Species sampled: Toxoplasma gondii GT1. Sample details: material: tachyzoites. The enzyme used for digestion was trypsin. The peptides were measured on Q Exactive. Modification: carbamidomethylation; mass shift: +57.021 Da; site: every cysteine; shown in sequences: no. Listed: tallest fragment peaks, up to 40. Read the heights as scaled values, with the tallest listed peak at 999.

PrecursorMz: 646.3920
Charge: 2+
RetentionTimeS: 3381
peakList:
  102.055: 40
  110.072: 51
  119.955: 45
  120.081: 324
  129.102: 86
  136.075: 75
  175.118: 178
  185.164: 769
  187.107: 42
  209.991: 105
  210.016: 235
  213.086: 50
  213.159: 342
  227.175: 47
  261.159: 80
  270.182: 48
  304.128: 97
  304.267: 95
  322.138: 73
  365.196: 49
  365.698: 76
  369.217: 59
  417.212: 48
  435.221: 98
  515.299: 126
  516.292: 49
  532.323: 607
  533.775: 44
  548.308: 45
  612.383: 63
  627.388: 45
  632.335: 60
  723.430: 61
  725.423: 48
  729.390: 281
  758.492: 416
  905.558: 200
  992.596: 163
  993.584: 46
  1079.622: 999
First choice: LVSSFLLPFLR
Confidence: 99%
Other candidates: none found
Modified residues: none
Precursor mass error: -0.4 ppm
Share of listed intensity explained: 72%
Backbone bonds with an ion: 6 of 10
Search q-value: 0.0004
Source protein: HEAT repeat-containing protein 1 (TGGT1_311030, S7W237)
Location: 1651-1661
Organism: Toxoplasma gondii
Observed mass: 1290.769 Da
Explained peaks: 175.118 = y1, 532.323 = y4, 758.492 = y6, 905.558 = y7, 992.596 = y8, 1079.622 = y9, 213.159 = b2, 515.299 = y4-NH3, 185.164 = a2, 187.107 = internal VS, 227.175 = internal LL, 261.159 = internal FL, 304.128 = internal SSF-H2O, 322.138 = internal SSF, 435.221 = internal SSFL, 120.081 = imm F